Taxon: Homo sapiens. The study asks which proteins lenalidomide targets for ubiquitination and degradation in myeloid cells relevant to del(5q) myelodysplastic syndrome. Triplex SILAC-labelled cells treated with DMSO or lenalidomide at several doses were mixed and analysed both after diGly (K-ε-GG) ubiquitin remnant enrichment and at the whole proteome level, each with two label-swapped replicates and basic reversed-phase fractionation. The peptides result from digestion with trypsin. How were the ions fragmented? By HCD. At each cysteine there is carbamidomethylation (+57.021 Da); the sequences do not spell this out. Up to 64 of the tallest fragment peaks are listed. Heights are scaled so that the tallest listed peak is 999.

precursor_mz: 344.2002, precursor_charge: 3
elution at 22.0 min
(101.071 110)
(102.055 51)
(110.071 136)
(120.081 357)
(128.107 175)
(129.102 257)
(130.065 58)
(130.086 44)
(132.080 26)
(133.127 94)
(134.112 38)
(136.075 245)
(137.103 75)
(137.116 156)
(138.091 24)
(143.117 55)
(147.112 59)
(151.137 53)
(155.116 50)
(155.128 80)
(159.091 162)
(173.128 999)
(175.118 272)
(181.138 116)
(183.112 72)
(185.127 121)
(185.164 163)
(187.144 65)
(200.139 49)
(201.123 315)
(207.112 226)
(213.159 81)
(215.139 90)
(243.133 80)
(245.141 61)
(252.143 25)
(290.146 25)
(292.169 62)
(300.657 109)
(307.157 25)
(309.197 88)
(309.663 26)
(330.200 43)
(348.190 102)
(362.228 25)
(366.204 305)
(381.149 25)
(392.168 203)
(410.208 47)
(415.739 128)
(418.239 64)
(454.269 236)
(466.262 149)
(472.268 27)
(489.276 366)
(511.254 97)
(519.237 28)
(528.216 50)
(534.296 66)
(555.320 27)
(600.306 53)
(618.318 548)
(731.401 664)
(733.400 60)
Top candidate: VTVLEAKDR (99%)
Mods: none | Calculated mass: 1029.5819 Da | Precursor error: -3.0 ppm | Matched intensity: 54% | Protein match: Lysine-specific histone demethylase 2 (KDM1B, Q8NB78) | Location: 408-416 | Organism: Homo sapiens
Ions assigned:
y1 +R 175.118
y2 +D 290.146
y3 +K 418.239
y4 +A 489.276
y4^2 245.141
y5 +E 618.318
y5^2 309.663
y6 +L 731.401
y6^2 366.204
y7^2 +V 415.739
y8^2 +T 466.262
b2 +VT 201.123
y5-H2O 600.306
y5-H2O^2 300.657
b2-H2O 183.112
a2 173.128
int VL-CO 185.164
int AK 200.139
int VL 213.159
int LE-CO 215.139
int LE 243.133
immonium E 102.055